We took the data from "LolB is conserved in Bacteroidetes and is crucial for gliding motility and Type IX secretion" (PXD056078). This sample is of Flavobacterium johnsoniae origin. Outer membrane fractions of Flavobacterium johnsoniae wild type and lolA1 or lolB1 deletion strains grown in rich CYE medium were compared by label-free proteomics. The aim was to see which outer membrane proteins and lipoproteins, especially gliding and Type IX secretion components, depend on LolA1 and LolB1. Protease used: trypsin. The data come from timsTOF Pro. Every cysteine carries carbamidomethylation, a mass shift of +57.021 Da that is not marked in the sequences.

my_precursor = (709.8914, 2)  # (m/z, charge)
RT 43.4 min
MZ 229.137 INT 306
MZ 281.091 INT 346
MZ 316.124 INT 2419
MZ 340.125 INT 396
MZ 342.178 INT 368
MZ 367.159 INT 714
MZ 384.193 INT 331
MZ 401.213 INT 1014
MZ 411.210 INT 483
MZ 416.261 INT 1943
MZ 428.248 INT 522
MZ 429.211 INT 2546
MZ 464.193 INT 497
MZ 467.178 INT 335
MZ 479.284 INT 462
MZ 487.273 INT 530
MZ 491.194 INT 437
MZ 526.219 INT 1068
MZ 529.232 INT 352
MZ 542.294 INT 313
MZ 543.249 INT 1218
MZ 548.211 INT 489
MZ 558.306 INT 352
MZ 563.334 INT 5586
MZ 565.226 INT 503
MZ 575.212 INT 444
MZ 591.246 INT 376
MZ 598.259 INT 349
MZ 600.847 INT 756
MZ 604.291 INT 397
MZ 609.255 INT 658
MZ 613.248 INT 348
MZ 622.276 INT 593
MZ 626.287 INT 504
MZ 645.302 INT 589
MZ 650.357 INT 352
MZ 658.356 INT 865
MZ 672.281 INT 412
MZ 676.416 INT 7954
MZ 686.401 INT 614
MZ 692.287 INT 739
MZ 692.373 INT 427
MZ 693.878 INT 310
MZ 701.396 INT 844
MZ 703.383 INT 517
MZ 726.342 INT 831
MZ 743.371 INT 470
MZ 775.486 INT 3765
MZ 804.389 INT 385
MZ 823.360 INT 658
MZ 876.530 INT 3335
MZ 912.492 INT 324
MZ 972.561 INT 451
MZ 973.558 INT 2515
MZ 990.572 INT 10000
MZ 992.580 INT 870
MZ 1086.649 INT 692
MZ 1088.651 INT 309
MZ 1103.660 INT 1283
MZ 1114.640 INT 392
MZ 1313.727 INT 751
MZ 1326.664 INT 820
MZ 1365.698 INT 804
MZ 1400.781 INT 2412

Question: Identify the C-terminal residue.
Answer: R, arginine.

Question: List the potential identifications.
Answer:
#1 SNNLNTVIFQIR (99%)

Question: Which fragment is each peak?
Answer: 990.57 = y(8) | 676.42 = y(5) | 563.33 = y(4) | 775.49 = y(6) | 876.53 = y(7) | 429.21 = b(4) | 973.56 = y(8)-17 | 316.12 = b(3) | 416.26 = y(3) | 1103.66 = y(9) | 543.25 = b(5) | 526.22 = b(5)-17 | 401.21 = a(4) | 726.34 = b(7)-17 | 600.85 = y(10)-17^2+ | 1313.73 = y(11)-18 | 1086.65 = y(9)-17 | 487.27 = y(8)-17^2+ | 428.25 = internal LNTV | 626.29 = b(6)-18 | 743.37 = b(7) | 972.56 = y(8)-18 | 342.18 = internal NNL